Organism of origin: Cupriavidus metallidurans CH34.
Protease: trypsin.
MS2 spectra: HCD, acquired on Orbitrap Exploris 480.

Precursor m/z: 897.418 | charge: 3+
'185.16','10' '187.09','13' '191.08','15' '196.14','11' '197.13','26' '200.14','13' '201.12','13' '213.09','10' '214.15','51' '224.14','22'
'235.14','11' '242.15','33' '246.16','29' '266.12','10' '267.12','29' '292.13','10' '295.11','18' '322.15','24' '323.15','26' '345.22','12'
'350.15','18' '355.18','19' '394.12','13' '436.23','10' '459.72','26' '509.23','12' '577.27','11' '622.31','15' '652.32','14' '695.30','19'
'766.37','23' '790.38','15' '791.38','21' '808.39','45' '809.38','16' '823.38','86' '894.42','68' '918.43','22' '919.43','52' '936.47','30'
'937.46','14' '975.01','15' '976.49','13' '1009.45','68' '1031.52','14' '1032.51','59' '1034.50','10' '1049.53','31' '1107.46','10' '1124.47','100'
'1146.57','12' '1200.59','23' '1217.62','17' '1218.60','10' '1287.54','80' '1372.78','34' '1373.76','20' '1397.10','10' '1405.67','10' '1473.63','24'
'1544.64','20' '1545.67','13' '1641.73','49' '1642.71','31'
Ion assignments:
  246.16 y2 +AR
  345.22 y3 +V
  652.32 y5 +C(cam)F
  766.37 y6 +N
  823.38 y7 +G
  894.42 y8 +A
  1009.45 y9 +D
  1124.47 y10 +D
  1287.54 y11 +Y
  1473.63 y12 +W
  1544.64 y13 +A
  1641.73 y14 +P
  242.15 b2 +QL
  808.39 b6
  1049.53 b8 +QI
  1146.57 b9 +P
  1217.62 b10 +A
  1107.46 y10-NH3
  224.14 b2-H2O
  790.38 b6-H2O
  918.43 b7-H2O
  919.43 b7-NH3
  459.72 b7-H2O++
  1031.52 b8-H2O
  1032.51 b8-NH3
  1200.59 b10-NH3
  214.15 a2
  266.12 internal-HQ
  322.15 internal-WY-CO
  323.15 internal-GHQ
  350.15 internal-WY
  355.18 internal-PAW
  394.12 internal-YDD
Ranking:
- QLWWGHQIPAWYDDAGNC(cam)FVAR, probability 99%
Mods: carbamidomethylation on C18; Calculated monoisotopic mass: 2689.2285 Da; Share of listed intensity explained: 69%; Bonds covered: 14 of 21; Protein's organism: Cupriavidus metallidurans; Measured neutral mass: 2689.232 Da; Residues the ladder does not order: Q1-L2, W3-H6, Q7-I8, C18-F19, A21-R22